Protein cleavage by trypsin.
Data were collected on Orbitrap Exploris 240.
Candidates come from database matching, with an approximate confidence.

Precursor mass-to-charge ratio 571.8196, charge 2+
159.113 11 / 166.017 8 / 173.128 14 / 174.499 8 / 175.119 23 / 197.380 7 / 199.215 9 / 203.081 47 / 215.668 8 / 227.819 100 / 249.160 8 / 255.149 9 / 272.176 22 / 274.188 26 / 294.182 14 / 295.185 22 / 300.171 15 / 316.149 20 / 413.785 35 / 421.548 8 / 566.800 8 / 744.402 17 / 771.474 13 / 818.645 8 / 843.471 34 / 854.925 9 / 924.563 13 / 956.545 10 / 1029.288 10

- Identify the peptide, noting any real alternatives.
  WLVAQGVDVR
Match probability: 0.99

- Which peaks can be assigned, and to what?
  m/z 175.119: y(1)+
m/z 274.188: y(2)+
m/z 744.402: y(7)+
m/z 843.471: y(8)+
m/z 956.545: y(9)+
m/z 300.171: b(2)+
m/z 272.176: a(2)+

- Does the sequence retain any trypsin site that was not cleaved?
  Zero.

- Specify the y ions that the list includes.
  y1, y2, y7, y8 and y9.

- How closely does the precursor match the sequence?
  Against the calculated m/z of 571.8195, the error is +0.2 ppm.